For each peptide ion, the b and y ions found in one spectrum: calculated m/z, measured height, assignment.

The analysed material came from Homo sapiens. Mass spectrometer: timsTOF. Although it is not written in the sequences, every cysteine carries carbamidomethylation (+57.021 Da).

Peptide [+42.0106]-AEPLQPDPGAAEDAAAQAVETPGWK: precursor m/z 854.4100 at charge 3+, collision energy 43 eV
    243.098/415 "b(2)"
    340.150/504 "b(3)"
    390.214/583 "y(3)"
    453.234/415 "b(4)"
    487.266/928 "y(4)"
    581.293/725 "b(5)"
    588.314/963 "y(5)"
    672.333/574 "y(13) 2+"
    678.346/186 "b(6)"
    717.357/822 "y(6)"
    772.373/168 "y(15) 2+"
    793.373/283 "b(7)"
    816.425/619 "y(7)"
    884.929/901 "y(18) 2+"
    887.462/637 "y(8)"
    942.442/265 "y(19) 2+"
    990.969/999 "y(20) 2+"
    1015.521/539 "y(9)"
    1086.558/574 "y(10)"
    1089.521/345 "b(11)"
    1157.595/557 "y(11)"
    1218.564/433 "b(12)"
    1343.659/689 "y(13)"
    1472.702/371 "y(14)"
    1543.739/680 "y(15)"

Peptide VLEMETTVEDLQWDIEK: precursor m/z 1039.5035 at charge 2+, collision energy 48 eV
    213.160/557 "b(2)"
    276.155/500 "y(2)"
    342.202/350 "b(3)"
    389.239/545 "y(3)"
    473.243/350 "b(4)"
    504.266/999 "y(4)"
    602.285/344 "b(5)"
    690.346/190 "y(5)"
    703.333/69 "b(6)"
    804.381/321 "b(7)"
    818.404/494 "y(6)"
    903.449/344 "b(8)"
    931.488/482 "y(7)"
    1032.492/522 "b(9)"
    1046.515/477 "y(8)"
    1147.519/264 "b(10)"
    1175.558/235 "y(9)"
    1375.674/241 "y(11)"
    1476.722/465 "y(12)"

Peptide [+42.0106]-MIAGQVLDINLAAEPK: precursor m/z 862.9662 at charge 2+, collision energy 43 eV
    373.208/148 "y(3)"
    444.245/899 "y(4)"
    515.282/87 "y(5)"
    742.409/335 "y(7)"
    855.493/496 "y(8)"
    870.439/288 "b(8)"
    970.520/416 "y(9)"
    1083.604/999 "y(10)"
    1182.673/677 "y(11)"
    1281.687/87 "b(12)"
    1310.731/335 "y(12)"
    1367.753/429 "y(13)"
    1438.790/436 "y(14)"

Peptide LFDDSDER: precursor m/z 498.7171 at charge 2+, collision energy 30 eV
    376.187/266 "b(3)"
    419.188/232 "y(3)"
    506.221/186 "y(4)"
    621.247/149 "y(5)"
    736.274/999 "y(6)"
    883.343/342 "y(7)"

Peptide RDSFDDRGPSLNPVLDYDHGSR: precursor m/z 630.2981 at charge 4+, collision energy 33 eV
    286.133/317 "y(5) 2+"
    425.178/876 "y(7) 2+"
    446.699/387 "b(7) 2+"
    456.231/805 "y(4)"
    475.210/700 "b(8) 2+"
    481.720/286 "y(8) 2+"
    506.236/251 "b(4)"
    567.252/722 "b(10) 2+"
    571.258/273 "y(5)"
    579.781/312 "y(10) 2+"
    621.263/220 "b(5)"
    623.794/840 "b(11) 2+"
    680.816/999 "b(12) 2+"
    734.322/396 "y(6)"
    736.290/150 "b(6)"
    778.876/339 "b(14) 2+"
    835.418/414 "b(15) 2+"
    849.349/700 "y(7)"
    892.932/317 "b(16) 2+"
    962.433/299 "y(8)"
    1061.501/92 "y(9)"
    1124.025/308 "y(20) 2+"

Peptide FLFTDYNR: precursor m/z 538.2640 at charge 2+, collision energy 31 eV
    261.160/333 "b(2)"
    452.225/244 "y(3)"
    509.276/306 "b(4)"
    567.252/435 "y(4)"
    668.300/329 "y(5)"
    815.368/999 "y(6)"
    928.452/249 "y(7)"

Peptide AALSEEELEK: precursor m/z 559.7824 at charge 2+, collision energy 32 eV
    343.198/54 "b(4)"
    389.239/394 "y(3)"
    518.282/404 "y(4)"
    601.283/315 "b(6)"
    647.325/433 "y(5)"
    776.367/999 "y(6)"
    863.399/827 "y(7)"
    976.483/596 "y(8)"
    1047.520/162 "y(9)"

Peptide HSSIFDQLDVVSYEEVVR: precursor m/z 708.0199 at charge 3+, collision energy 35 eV
    425.214/340 "b(4)"
    502.298/673 "y(4)"
    522.243/478 "b(9) 2+"
    571.777/384 "b(10) 2+"
    572.283/427 "b(5)"
    631.341/999 "y(5)"
    687.310/413 "b(6)"
    794.404/615 "y(6)"
    815.368/253 "b(7)"
    881.436/948 "y(7)"
    928.452/362 "b(8)"
    980.505/833 "y(8)"
    1043.479/246 "b(9)"
    1079.573/709 "y(9)"
    1142.548/507 "b(10)"
    1194.600/456 "y(10)"
    1241.616/261 "b(11)"

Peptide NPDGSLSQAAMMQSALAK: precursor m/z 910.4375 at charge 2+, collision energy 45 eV
    327.130/784 "b(3)"
    384.151/422 "b(4)"
    471.183/490 "b(5)"
    489.303/523 "y(5)"
    584.267/127 "b(6)"
    617.362/134 "y(6)"
    671.299/530 "b(7)"
    748.402/309 "y(7)"
    799.358/657 "b(8)"
    870.395/409 "b(9)"
    879.443/268 "y(8)"
    941.432/241 "b(10)"
    950.480/999 "y(9)"
    1021.517/235 "y(10)"
    1072.473/228 "b(11)"
    1149.575/309 "y(11)"
    1236.608/141 "y(12)"

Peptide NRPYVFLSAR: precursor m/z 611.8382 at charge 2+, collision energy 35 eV
    271.151/589 "b(2)"
    531.267/668 "b(4)"
    593.341/999 "y(5)"
    630.336/618 "b(5)"
    692.409/280 "y(6)"
    777.404/410 "b(6)"
    855.472/309 "y(7)"
    890.488/65 "b(7)"
    952.525/474 "y(8)"
    1048.557/230 "b(9)"

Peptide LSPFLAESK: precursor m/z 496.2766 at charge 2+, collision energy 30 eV
    234.145/605 "y(2)"
    434.225/908 "y(4)"
    629.366/999 "b(6)"
    694.377/464 "y(6)"
    758.408/838 "b(7)"
    791.430/636 "y(7)"
    845.440/757 "b(8)"
    878.462/444 "y(8)"

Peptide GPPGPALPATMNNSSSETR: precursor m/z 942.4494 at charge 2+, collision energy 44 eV
    309.156/637 "b(4)"
    406.208/312 "b(5)"
    477.246/524 "b(6)"
    579.273/412 "y(5)"
    590.330/999 "b(7)"
    666.305/475 "y(6)"
    687.382/500 "b(8)"
    758.420/475 "b(9)"
    780.348/500 "y(7)"
    1025.432/275 "y(9)"
    1197.516/300 "y(11)"
    1294.569/986 "y(12)"
    1407.653/712 "y(13)"

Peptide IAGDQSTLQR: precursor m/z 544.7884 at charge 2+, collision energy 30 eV
    303.178/338 "y(2)"
    604.341/999 "y(5)"
    732.400/419 "y(6)"
    847.427/588 "y(7)"
    904.448/660 "y(8)"
    975.485/822 "y(9)"

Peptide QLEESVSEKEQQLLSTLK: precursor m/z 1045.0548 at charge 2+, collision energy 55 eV
    361.245/689 "y(3)"
    371.193/655 "b(3)"
    448.277/643 "y(4)"
    500.235/838 "b(4)"
    561.361/632 "y(5)"
    587.267/666 "b(5)"
    674.445/494 "y(6)"
    686.336/999 "b(6)"
    802.503/586 "y(7)"
    1059.604/517 "y(9)"
    1287.606/390 "b(11)"
    1403.774/126 "y(12)"